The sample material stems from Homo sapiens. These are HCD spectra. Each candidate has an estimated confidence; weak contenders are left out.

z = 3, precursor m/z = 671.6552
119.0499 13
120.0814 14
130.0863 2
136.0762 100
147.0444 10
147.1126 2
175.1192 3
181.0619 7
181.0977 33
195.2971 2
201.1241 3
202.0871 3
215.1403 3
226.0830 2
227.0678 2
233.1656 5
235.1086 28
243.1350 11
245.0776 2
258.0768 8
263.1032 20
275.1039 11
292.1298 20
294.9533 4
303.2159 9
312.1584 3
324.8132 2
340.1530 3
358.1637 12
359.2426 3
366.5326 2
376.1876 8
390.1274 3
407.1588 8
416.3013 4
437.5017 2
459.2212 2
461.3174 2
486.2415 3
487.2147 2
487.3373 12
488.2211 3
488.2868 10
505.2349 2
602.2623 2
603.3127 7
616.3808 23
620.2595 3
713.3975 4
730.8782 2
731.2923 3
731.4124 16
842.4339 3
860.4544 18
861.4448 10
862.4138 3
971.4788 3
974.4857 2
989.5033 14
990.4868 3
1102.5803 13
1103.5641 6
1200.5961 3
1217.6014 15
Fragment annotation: 147.1126: y1, 303.2159: y2, 416.3013: y3, 487.3373: y4, 616.3808: y5, 731.4124: y6, 860.4544: y7, 989.5033: y8, 1102.5803: y9, 1217.6014: y10, 292.1298: b2, 407.1588: b3, 130.0863: y1-NH3, 713.3975: y6-H2O, 842.4339: y7-H2O, 971.4788: y8-H2O, 486.2415: y8-H2O(2+), 1200.5961: y10-NH3, 275.1039: b2-NH3, 390.1274: b3-NH3, 215.1403: int LE-CO, 227.0678: int ED-H2O, 235.1086: int DF-CO, 243.1350: int LE, 245.0776: int ED, 263.1032: int DF, 340.1530: int LED-H2O, 358.1637: int LED, 376.1876: int DFL, 505.2349: int DFLE, 120.0814: Imm-F, 136.0762: Imm-Y
Sequence: YQDFLEDLEEDEAIRK
Assignment confidence: firm
PTMs: none | Formula: C88H133N21O33 | Mass error: +3.1 ppm | Matched intensity: 70% | Bond coverage: 12 of 15 | Source protein: 60S ribosomal export protein NMD3 (NMD3, Q96D46) | Location: 439-454 | Protein's organism: Homo sapiens